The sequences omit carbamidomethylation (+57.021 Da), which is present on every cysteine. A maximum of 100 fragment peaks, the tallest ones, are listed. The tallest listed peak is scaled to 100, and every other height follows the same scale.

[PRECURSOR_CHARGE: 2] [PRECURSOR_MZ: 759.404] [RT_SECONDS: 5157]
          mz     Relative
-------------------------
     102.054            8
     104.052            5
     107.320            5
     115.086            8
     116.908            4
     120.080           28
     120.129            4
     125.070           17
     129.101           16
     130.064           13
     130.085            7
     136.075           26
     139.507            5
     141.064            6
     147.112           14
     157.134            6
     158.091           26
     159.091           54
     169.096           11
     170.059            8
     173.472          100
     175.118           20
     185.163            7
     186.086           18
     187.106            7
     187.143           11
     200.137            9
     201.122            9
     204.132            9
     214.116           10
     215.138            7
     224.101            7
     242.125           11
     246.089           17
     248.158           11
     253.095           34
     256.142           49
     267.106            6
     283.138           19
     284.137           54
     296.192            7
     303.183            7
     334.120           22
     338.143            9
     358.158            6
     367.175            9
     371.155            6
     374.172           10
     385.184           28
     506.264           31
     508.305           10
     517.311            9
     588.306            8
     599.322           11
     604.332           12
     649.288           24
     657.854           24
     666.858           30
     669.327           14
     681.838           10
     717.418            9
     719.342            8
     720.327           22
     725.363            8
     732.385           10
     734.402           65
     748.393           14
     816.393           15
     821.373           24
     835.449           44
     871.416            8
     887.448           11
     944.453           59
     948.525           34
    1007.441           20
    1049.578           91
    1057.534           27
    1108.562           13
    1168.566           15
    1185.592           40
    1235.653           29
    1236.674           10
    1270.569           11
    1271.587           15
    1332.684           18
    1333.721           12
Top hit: NAPWTLTPEFLTK
Match confidence: 99%
PTMs: none
Explained intensity: 35%
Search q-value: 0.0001
Source protein: Choline-phosphate cytidylyltransferase A (H4Q32_003669, A0ABQ8MWL0)
Location: 145-157
Observed mass: 1516.793 Da
Order not fixed by the main ion series: N1-A2, P8-E9, F10-L11
Fragment ions: y9 = 1049.578 | y6 = 734.402 | W immonium = 159.091 | y7 = 835.449 | y8 = 948.525 | y11++ = 666.858 | y10 = 1235.653 | PWT internal = 385.184 | F immonium = 120.080 | a2 = 158.091 | y11-H2O++ = 657.854 | b3 = 283.138 | b2 = 186.086 | y1-H2O = 129.101 | y1 = 147.112 | y2 = 248.158 | y4 = 508.305 | PWT-H2O internal = 367.175 | E immonium = 102.054 | y1-NH3 = 130.085
Further peaks fit a co-eluting peptide: WM[Oxidation]QLGAFYPFSR (2+), giving y1 = 175.118 | b2 = 334.120 | y4 = 506.264 | y5 = 669.327 | y6 = 816.393 | y8 = 944.453 | y9 = 1057.534 | y10 = 1185.592

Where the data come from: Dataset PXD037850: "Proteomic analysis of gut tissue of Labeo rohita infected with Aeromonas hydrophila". Material from Labeo rohita was analysed. Experimental condition: material: intestine tissue; treatment: vehicle (PBS injection); time: 48 hours post infection. Peptides were produced with trypsin as the protease. Instrument: Orbitrap Fusion; fragmentation: HCD.